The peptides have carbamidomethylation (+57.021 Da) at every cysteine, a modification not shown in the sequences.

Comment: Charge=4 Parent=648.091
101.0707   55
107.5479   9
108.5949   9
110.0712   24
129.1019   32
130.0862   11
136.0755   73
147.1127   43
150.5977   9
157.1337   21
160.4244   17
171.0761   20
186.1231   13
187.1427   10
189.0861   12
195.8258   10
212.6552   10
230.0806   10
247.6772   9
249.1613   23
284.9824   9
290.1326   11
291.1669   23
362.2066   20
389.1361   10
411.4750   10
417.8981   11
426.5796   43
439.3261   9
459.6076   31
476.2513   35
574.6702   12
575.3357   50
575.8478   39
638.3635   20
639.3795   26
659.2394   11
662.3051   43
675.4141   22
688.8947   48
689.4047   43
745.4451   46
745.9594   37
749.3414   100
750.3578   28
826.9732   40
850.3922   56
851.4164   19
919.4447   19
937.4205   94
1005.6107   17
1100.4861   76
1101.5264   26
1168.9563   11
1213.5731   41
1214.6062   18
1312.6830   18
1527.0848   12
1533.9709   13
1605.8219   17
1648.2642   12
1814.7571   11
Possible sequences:
* RLAYARIPAHQVLYSTSGENASGK (0.99)
Formula: C113H181N35O35 | Theoretical neutral mass: 2588.3459 Da | Explained intensity: 62% | Species: Homo sapiens | Observed mass: 2588.335 Da | Residues whose order the peaks leave open: R1-A5, R6-Q11, G18-E19, S22-G23
Matched peaks:
mz,ion
147.1127,y1
291.1669,y3
362.2066,y4
476.2513,y5
662.3051,y7
749.3414,y8
850.3922,y9
937.4205,y10
1100.4861,y11
1213.5731,y12
575.3357,b5
426.5796,b11+++
688.8947,b12++
459.6076,b12+++
745.4451,b13++
826.9732,b14++
129.1019,y1-H2O
130.0862,y1-NH3
186.1231,y2-H2O
171.0761,internal ST-H2O
189.0861,internal ST
101.0707,imm Q
110.0712,imm H
136.0755,imm Y

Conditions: The origin of the sample is Homo sapiens. Digestion was done with trypsin. The data were collected using HCD fragmentation.